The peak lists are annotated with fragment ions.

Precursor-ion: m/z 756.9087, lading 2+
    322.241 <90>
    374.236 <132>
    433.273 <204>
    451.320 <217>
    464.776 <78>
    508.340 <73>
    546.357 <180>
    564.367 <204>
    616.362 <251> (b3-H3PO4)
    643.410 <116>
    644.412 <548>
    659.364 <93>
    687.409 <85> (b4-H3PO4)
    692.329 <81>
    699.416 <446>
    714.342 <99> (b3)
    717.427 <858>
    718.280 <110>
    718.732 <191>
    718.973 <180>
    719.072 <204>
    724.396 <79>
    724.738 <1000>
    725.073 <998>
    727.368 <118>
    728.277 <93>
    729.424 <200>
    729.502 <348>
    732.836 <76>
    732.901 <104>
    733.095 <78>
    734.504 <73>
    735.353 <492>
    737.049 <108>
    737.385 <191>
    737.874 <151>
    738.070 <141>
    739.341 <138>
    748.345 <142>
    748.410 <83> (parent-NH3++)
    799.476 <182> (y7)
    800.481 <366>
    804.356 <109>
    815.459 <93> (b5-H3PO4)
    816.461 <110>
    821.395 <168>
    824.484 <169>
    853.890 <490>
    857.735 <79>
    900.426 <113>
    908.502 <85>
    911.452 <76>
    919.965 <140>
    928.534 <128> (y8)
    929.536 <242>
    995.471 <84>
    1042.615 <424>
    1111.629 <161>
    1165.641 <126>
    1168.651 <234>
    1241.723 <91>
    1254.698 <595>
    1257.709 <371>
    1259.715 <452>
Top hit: [TMTpro]-S[Phospho]LEAQIIQAR
Conf.: very likely
Modifications: a TMTpro tag on the N-terminus and phosphorylation on S1; Error: -0.3 ppm; Bond coverage: 2 of 9; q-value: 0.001; Protein match: Coiled-coil and C2 domain-containing protein 1B (Cc2d1b, Q8BRN9); Precursor neutral mass: 1511.803 Da; Order not fixed by the main ion series: S1-L2, A4-R10

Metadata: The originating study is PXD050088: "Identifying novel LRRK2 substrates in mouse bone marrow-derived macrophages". This sample is of Mus musculus origin. Digest: trypsin. The peptide ions were fragmented by CID; the mass spectrometer was Orbitrap Eclipse.